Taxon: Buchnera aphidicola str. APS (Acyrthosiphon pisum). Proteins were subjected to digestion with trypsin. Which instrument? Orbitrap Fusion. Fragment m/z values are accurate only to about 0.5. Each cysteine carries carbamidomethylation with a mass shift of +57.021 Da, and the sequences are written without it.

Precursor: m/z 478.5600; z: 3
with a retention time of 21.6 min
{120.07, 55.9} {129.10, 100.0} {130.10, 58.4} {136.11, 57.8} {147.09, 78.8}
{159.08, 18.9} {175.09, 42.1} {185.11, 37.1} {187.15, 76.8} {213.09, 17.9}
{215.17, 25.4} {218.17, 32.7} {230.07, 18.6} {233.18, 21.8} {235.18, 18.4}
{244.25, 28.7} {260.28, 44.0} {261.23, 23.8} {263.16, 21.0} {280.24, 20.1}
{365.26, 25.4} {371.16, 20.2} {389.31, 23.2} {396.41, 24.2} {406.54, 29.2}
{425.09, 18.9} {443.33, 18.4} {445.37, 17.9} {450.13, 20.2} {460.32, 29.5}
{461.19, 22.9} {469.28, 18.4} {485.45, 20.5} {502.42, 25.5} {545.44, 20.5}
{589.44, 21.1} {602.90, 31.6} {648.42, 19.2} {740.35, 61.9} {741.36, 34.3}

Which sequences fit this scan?
  DNSNNHYSIEIK | confident, 99%

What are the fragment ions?
129.10 y1-H2O
147.09 y1
136.11 Y immonium
260.28 y2
602.90 y10²⁺
502.42 y4
389.31 y3
589.44 y5
230.07 b2
445.37 y7²⁺
213.09 b2-NH3

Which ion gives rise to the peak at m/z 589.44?
Peak at m/z 589.44, assigned y5: the last 5 residues (SIEIK), charge 1+.

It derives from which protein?
DNA gyrase subunit B (gyrB, P57126), residues 640 to 651.